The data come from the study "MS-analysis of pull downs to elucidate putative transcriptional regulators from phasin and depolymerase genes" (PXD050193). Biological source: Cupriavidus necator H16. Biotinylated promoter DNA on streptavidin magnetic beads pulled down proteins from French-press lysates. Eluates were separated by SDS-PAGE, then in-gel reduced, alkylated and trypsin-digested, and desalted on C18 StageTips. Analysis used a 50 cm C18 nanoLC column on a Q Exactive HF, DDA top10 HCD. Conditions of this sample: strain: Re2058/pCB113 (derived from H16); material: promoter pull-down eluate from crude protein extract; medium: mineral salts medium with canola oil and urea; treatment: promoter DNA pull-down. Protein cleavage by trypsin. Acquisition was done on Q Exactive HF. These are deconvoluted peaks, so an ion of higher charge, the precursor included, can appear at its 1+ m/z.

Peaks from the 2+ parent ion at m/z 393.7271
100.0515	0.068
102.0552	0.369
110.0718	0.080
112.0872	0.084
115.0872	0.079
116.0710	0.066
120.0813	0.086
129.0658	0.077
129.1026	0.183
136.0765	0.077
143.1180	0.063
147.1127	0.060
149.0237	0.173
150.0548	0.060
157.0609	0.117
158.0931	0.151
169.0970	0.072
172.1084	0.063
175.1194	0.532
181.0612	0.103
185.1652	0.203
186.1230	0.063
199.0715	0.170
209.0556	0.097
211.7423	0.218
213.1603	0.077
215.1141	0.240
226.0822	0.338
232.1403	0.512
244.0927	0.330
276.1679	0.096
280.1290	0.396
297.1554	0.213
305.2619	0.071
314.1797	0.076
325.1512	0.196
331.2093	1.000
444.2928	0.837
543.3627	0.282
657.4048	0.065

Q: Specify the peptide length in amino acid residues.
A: 7 amino acid residues.

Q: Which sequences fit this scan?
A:
1) ENVIVGR 99%

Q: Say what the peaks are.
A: 331.2093 = y3+, 444.2928 = y4+, 175.1194 = y1+, 232.1403 = y2+, 102.0552 = a1+, 226.0822 = b2-H2O+, 244.0927 = b2+, 543.3627 = y5+, 215.1141 = y2-NH3+, 185.1652 = int. VI-CO, 325.1512 = b3-H2O+, 158.0931 = y1-NH3+, 112.0872 = immonium R-NH3, 213.1603 = int. VI, 314.1797 = y3-NH3+, 657.4048 = y6+

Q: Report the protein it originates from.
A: DNA-directed RNA polymerase subunit beta' (rpoC, Q0K607), residues 1355 to 1361.